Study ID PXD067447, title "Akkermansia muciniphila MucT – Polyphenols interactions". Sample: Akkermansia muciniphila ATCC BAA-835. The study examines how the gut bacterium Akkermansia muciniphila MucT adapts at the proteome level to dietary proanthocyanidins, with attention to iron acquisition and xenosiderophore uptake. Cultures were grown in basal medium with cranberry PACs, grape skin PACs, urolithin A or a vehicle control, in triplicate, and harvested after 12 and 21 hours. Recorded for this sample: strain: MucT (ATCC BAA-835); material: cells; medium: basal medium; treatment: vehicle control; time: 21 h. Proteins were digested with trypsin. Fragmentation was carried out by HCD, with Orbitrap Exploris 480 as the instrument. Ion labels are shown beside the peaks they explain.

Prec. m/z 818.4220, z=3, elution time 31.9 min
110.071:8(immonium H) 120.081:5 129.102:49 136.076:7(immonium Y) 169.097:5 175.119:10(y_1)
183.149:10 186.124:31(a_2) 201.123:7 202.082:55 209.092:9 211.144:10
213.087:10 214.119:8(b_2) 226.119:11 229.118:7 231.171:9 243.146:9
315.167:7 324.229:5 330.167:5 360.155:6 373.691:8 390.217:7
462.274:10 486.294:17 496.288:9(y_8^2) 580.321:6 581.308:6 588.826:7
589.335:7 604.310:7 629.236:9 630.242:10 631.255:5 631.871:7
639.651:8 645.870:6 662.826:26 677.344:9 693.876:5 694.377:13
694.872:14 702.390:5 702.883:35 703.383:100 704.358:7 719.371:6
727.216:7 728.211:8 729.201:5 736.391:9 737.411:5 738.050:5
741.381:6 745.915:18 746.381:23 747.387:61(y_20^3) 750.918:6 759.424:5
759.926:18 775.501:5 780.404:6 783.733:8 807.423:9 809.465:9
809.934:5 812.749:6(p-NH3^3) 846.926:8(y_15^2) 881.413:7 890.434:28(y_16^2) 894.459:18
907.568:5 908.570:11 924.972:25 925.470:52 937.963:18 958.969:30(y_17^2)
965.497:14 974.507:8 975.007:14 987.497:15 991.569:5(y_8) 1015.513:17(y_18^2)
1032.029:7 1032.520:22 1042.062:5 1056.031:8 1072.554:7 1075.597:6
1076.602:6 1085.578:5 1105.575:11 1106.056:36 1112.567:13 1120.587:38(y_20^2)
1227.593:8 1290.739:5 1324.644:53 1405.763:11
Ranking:
* NVPILHSSDVMGPDAEAYRILR (90%)
Precursor mass error: -3.7 ppm
Share of listed intensity explained: 20%
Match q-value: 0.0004
Protein: Capsular exopolysaccharide family (Amuc_1413, B2UKW3)
Position in protein: 472-493
Stretches of unproven order: N1-V2, P3-I4, S8-D14, A15-L21